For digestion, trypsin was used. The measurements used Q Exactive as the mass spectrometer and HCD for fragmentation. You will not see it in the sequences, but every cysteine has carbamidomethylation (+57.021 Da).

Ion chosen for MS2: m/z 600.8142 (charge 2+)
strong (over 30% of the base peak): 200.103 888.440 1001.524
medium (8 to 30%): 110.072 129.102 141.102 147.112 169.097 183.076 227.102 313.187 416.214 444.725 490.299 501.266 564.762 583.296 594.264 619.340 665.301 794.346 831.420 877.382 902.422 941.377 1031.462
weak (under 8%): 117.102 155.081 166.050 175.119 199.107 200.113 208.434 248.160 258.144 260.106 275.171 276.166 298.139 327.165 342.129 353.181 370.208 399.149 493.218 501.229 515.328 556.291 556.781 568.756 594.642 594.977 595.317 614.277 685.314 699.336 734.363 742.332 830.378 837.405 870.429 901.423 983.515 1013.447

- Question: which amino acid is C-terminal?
  That is lysine (K).

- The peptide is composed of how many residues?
  It has 11 residues.

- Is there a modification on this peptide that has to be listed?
  None to report.

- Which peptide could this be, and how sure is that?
  AQLGPDESKQK (0.99)

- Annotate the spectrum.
  200.103 b2+; 888.440 y8+; 1001.524 y9+; 831.420 y7+; 183.076 b2-NH3+; 501.266 y9++; 416.214 y7++; 129.102 y1-H2O+; 313.187 b3+; 147.112 y1+; 444.725 y8++; 619.340 y5+; 490.299 y4+; 556.781 y10-NH3++; 870.429 y8-H2O+; 399.149 internal GPDE; 155.081 internal GP; 734.363 y6+; 685.314 internal PDESKQ; 275.171 y2+; 258.144 y2-NH3+; 370.208 b4+; 983.515 y9-H2O+; 342.129 internal PDE; 353.181 b4-NH3+; 556.291 y10-H2O++

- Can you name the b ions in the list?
  b2, b3 and b4.